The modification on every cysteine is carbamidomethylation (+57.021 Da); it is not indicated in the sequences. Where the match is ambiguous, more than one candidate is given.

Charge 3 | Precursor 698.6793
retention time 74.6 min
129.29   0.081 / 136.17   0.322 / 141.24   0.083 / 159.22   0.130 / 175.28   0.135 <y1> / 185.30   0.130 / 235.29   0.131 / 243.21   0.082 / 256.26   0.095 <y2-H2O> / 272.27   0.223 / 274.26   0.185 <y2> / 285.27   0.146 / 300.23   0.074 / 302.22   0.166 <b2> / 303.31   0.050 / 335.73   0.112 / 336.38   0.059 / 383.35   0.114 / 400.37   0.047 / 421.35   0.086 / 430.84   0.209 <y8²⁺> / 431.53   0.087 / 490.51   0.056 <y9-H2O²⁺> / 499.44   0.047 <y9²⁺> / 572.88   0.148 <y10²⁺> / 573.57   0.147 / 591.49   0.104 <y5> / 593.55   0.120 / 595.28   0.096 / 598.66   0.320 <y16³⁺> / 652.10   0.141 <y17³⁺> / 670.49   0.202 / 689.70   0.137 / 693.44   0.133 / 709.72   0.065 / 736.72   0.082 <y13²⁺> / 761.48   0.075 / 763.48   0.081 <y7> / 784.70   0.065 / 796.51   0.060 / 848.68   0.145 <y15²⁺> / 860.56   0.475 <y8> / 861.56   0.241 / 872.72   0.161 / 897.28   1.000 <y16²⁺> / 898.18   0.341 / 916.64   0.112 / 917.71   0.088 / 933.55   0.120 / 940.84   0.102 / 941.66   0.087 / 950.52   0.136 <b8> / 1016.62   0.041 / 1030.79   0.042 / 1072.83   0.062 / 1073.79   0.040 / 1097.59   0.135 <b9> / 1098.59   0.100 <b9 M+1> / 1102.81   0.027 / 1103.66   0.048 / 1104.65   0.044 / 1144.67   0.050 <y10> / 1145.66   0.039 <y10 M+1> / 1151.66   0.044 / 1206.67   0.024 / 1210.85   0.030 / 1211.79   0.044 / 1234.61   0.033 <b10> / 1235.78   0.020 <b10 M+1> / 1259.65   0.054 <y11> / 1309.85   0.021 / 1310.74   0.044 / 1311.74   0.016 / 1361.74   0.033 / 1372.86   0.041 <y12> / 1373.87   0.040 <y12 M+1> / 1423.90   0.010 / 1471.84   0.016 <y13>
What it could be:
1) [Acetyl]-VCPSHVLDFHPGDAFVVR - highly likely, 85%
2) anything else - less likely, 15%
Theoretical neutral mass: 2093.0153 Da | Cleavages seen: 13 of 17 | Measured neutral mass: 2093.016 Da | Residues whose order the peaks leave open: S4-H5, G12-D13, A14-V16

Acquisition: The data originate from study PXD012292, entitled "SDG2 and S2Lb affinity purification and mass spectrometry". Material from Arabidopsis thaliana was analysed. The peptides come from proteins digested with trypsin. Analysis was carried out on Orbitrap Fusion. Fragment m/z values are accurate only to about 0.5.